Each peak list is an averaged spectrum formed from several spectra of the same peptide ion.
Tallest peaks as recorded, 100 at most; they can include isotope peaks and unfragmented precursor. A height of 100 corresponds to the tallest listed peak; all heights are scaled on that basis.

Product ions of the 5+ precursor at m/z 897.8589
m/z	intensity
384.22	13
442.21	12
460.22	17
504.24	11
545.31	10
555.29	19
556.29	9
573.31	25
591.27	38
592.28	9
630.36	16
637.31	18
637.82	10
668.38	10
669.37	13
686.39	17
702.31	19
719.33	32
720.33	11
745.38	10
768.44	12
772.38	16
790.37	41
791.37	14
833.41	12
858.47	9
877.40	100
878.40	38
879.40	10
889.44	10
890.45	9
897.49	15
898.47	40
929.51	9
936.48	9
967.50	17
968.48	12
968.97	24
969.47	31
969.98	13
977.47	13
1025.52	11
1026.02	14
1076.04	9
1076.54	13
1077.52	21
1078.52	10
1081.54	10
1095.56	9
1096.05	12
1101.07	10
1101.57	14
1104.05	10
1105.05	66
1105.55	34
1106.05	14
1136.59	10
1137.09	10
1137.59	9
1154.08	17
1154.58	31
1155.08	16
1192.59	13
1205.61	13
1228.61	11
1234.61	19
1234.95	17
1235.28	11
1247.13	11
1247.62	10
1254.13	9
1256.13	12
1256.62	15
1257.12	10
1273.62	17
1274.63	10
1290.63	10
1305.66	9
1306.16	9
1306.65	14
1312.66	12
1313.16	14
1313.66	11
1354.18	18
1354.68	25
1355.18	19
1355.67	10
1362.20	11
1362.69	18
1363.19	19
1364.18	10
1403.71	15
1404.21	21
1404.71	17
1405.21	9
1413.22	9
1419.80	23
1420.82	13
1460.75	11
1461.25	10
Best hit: MLNTLIVGASGYAGAELVTYVNRHPHMNITALTVSAQSNDAGK
Assignment confidence: 90%
Mods: none | Formula: C194H314N56O62S2 | Theoretical neutral mass: 4484.2581 Da | Protein: N-acetyl-gamma-glutamyl-phosphate reductase (argC, P11446) | Position in protein: 1-43 | Residues whose order the peaks leave open: M1-T4, V7-T19, Y20-L32, T33-V34, N39-K43
Peak annotations: y5 (504.24); y6 (591.27); y7 (719.33); y8 (790.37); y9 (877.40); y11 (1077.52); y24(2+) (1312.66); b4 (460.22); b5 (573.31); b6 (686.39); y7-17 (702.31); y19-18(2+) (968.97); y25-18(2+) (1354.18); y26-18(2+) (1403.71); b4-18 (442.21); b5-18 (555.29); b6-18 (668.38); b6-17 (669.37); b7-17 (768.44); a5 (545.31); b5-18 13C (556.29); y6 13C (592.28); y7 13C (720.33); y8 13C (791.37); y9 13C (878.40); y9 13C2 (879.40); y19-18(2+) 13C (969.47); y19-18(2+) 13C2 (969.98); y11 13C (1078.52); y24(2+) 13C (1313.16); y24(2+) 13C2 (1313.66); y25-18(2+) 13C (1354.68); y25-18(2+) 13C2 (1355.18); y25-18(2+) 13C3 (1355.67); y26-18(2+) 13C (1404.21); y26-18(2+) 13C2 (1404.71); y26-18(2+) 13C3 (1405.21)

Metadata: Species sampled: Escherichia coli. The experiment used HCD for fragmentation.